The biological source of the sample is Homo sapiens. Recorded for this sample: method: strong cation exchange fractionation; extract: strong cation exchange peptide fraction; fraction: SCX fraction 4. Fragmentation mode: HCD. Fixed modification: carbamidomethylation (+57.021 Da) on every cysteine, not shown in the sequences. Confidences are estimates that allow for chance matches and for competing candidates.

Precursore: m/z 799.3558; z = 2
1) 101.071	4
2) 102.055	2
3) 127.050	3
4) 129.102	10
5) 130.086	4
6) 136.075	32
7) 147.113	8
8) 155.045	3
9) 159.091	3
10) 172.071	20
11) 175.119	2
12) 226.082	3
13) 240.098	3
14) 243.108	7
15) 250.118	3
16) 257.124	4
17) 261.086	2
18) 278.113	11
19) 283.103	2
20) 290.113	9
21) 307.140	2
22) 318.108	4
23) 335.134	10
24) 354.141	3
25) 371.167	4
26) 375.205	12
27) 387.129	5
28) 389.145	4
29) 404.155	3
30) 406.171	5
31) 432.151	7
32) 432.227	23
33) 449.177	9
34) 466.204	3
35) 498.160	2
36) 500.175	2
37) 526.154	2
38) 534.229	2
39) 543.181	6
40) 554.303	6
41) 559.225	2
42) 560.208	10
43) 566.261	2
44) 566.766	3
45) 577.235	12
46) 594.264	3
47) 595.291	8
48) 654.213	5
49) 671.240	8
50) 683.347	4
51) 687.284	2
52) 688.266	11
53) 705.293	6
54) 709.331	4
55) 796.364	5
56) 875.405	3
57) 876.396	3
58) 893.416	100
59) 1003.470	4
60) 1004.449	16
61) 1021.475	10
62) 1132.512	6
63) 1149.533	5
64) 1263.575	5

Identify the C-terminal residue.
K = lysine.

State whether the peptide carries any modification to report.
No, none.

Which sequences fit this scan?
- GNYNQQPSNYGPMK (confidence 0.99)

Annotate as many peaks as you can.
147.113 = y1, 375.205 = y3, 432.227 = y4, 595.291 = y5, 709.331 = y6, 796.364 = y7, 893.416 = y8, 1021.475 = y9, 1149.533 = y10, 1263.575 = y11, 172.071 = b2, 335.134 = b3, 449.177 = b4, 577.235 = b5, 705.293 = b6, 129.102 = y1-H2O, 130.086 = y1-NH3, 875.405 = y8-H2O, 876.396 = y8-NH3, 1003.470 = y9-H2O, 1004.449 = y9-NH3, 1132.512 = y10-NH3, 566.261 = y10-H2O 2+, 155.045 = b2-NH3, 318.108 = b3-NH3, 432.151 = b4-NH3, 559.225 = b5-H2O, 560.208 = b5-NH3, 687.284 = b6-H2O, 688.266 = b6-NH3, 307.140 = a3, 243.108 = internal-NQ, 250.118 = internal-NY-CO, 257.124 = internal-QQ, 278.113 = internal-NY, 371.167 = internal-NQQ, 406.171 = internal-YNQ, 534.229 = internal-YNQQ, 101.071 = Q immonium, 136.075 = Y immonium, 566.766 = y10-H2O 2+ 13C

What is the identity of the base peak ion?
m/z 893.416 = y8; the last 8 residues (PSNYGPMK), charge 1+.

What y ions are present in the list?
y1, y3, y4, y5, y6, y7, y8, y9, y10 and y11.

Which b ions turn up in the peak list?
b2, b3, b4, b5 and b6.

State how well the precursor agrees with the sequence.
Compared with the calculated m/z (799.3568), the error amounts to -1.3 ppm.